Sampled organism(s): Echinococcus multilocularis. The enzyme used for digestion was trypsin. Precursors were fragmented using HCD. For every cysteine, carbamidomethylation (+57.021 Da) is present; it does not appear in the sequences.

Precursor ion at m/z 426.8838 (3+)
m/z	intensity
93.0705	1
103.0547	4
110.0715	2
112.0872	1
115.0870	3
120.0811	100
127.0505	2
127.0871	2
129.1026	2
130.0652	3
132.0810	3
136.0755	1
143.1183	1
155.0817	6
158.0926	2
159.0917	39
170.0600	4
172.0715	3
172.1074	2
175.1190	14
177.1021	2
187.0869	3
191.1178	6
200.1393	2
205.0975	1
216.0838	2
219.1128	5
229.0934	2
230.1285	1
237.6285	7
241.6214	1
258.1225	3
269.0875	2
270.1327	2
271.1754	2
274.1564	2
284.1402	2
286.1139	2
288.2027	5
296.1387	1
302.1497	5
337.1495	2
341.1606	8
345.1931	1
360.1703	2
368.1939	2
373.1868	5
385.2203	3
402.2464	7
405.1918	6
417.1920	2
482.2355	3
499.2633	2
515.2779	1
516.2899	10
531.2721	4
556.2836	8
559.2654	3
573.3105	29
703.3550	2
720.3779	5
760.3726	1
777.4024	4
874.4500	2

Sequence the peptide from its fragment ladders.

Precursor m/z = 426.8838, charge = 3+, neutral mass = 1277.630 Da.

Reading the y ions from the C-terminus, with water plus a proton (19.018) as the start:
y1 175.1190: +156.1012 = R
y2 288.2027: +113.0837 = L/I
y3 402.2464: +114.0437 = N
y4 516.2899: +114.0435 = N
y5 573.3105: +57.0206 = G
y6 720.3779: +147.0674 = F
y7 777.4024: +57.0245 = G
y8 874.4500: +97.0476 = P
Gap between the last y ion and the whole peptide (MH+): 404.19 = a stretch that the mass alone does not identify

b series read N-terminus first; origin at a proton (1.007):
b2 219.1128: +218.1055 = a gap consistent with A + F
b3 405.1918: +186.0790 = W
b5 559.2654: +154.0736 = a gap consistent with G + P

That gives [218.1055]WPGFGNNLR; these steps do not settle the rest. Mass does not tell L from I, so L stands for either.

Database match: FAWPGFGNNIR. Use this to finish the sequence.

FA weighs 218.106, for the gap of 218.1055.
Its calculated mass is 1277.631 Da, and the precursor gives 1277.630.

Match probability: 0.99
Ions assigned:
- y1, 175.1190
- y2, 288.2027
- y3, 402.2464
- y4, 516.2899
- y5, 573.3105
- y6, 720.3779
- y7, 777.4024
- y8, 874.4500
- b2, 219.1128
- b3, 405.1918
- b5, 559.2654
- y1-NH3, 158.0926
- y2-NH3, 271.1754
- y3-NH3, 385.2203
- y4-NH3, 499.2633
- y5-NH3, 556.2836
- y6-NH3, 703.3550
- y7-NH3, 760.3726
- a2, 191.1178
- a5, 531.2721
- int(PG-CO), 127.0871
- int(PG), 155.0817
- int(GN), 172.0715
- int(GF-CO), 177.1021
- int(GF), 205.0975
- int(NN), 229.0934
- int(AW-CO), 230.1285
- int(AW), 258.1225
- int(WP), 284.1402
- int(GNN), 286.1139
- int(PGF), 302.1497
- int(WPG), 341.1606
- imm(R-NH3), 112.0872
- imm(F), 120.0811
- imm(W), 159.0917